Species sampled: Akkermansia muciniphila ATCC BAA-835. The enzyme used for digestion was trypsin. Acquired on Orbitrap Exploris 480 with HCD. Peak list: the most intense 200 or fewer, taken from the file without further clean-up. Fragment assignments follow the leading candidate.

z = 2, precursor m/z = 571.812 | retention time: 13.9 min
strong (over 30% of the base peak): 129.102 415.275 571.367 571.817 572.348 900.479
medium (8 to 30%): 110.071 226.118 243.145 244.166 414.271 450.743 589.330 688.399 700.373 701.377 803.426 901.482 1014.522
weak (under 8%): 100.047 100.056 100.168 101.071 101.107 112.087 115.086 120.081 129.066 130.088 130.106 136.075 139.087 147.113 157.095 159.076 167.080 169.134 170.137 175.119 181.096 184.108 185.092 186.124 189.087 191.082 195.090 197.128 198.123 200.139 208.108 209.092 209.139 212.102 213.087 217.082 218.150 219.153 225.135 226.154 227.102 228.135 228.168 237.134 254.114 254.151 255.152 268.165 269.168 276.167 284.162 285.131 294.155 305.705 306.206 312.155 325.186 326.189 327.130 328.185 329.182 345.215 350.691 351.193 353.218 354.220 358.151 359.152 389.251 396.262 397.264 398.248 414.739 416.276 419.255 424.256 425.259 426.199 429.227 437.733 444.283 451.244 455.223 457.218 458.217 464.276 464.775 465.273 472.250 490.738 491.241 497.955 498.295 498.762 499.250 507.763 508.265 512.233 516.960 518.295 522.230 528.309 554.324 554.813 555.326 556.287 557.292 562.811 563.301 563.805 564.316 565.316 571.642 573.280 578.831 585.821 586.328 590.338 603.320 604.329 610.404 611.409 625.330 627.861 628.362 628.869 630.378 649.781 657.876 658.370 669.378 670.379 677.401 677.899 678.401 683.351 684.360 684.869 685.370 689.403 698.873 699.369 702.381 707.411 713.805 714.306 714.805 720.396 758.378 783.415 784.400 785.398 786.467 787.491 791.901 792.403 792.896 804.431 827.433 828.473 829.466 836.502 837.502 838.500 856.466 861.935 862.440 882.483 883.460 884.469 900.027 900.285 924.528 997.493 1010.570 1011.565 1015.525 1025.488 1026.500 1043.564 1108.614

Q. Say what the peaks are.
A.
175.119,y1 +R
276.167,y2 +T
389.251,y3 +L
518.295,y4 +E
589.330,y5 +A
688.399,y6 +V
803.426,y7 +D
900.479,y8 +P
450.743,y8 2+
1014.522,y9 +N
507.763,y9 2+
243.145,b2 +KN
455.223,b4 +PD
625.330,b6 +VA
883.460,y8-NH3
997.493,y9-NH3
498.762,y9-H2O 2+
499.250,y9-NH3 2+
225.135,b2-H2O
226.118,b2-NH3
101.107,a1
562.811,prec-H2O 2+
563.301,prec-NH3 2+
184.108,internal NP-CO
185.092,internal PD-CO
212.102,internal NP
213.087,internal PD
312.155,internal PDV
327.130,internal NPD
426.199,internal NPDV
512.233,internal PDVAE
112.087,R-NH3 immonium
451.244,y8 2+ M+1
508.265,y9 2+ M+1
563.805,prec-NH3 2+ M+1
590.338,y5 M+1
689.403,y6 M+1
804.431,y7 M+1
884.469,y8-NH3 M+1
901.482,y8 M+1
1015.525,y9 M+1

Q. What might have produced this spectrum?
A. KNPDVAELTR
ID confidence: firm, 99%

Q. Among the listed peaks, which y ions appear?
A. y1, y2, y3, y4, y5, y6, y7, y8 and y9.

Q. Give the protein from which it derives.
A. Argininosuccinate lyase (argH, B2UQD9), residues 284 to 293.

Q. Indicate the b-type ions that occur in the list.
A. b2, b4 and b6.

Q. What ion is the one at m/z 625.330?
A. The annotation at m/z 625.330 is b6, which stands for the first 6 residues (KNPDVA), charge 1+.